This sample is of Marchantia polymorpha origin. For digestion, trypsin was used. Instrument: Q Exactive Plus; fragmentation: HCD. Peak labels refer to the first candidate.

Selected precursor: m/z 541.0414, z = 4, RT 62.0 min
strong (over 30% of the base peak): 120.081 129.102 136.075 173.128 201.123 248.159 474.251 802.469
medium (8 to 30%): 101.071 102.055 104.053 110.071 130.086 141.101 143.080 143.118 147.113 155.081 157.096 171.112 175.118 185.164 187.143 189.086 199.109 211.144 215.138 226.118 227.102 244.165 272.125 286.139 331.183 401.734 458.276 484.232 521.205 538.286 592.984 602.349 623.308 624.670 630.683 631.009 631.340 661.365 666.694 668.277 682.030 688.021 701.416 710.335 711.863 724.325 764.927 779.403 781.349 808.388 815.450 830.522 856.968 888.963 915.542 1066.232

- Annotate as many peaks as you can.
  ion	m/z
imm. E	102.055
imm. M	104.053
a2	129.102
y1-NH3	130.086
y1	147.113
b2	157.096
internal TV-CO	173.128
internal IT-CO	187.143
internal PE-CO	199.109
internal TV	201.123
internal IT	215.138
internal PE	227.102
y2	248.159
b3	272.125
internal GDI	286.139
y7++	401.734
y8++	458.276
y4	474.251
y15+++	592.984
y5	602.349
y16+++	630.683
y18+++	688.021
y6	701.416
y13++	764.927
y7	802.469
y14++	815.450
y15-CH4SO++	856.968
y15++	888.963
y8	915.542

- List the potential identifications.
  VGDIM(+15.99)TEENKLITVKPETK
Certainty: almost certain, 99%

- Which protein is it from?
  CBS domain-containing protein (AXG93_4751s1240, A0A176VE52), residues 124 to 142.

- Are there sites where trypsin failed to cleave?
  1 in total, after K10.

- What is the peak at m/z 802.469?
  The peak at m/z 802.469 belongs to y7, i.e. the last 7 residues (TVKPETK), charge 1+.

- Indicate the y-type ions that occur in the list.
  y1, y2, y4, y5, y6, y7, y8, y13, y14, y15, y16 and y18.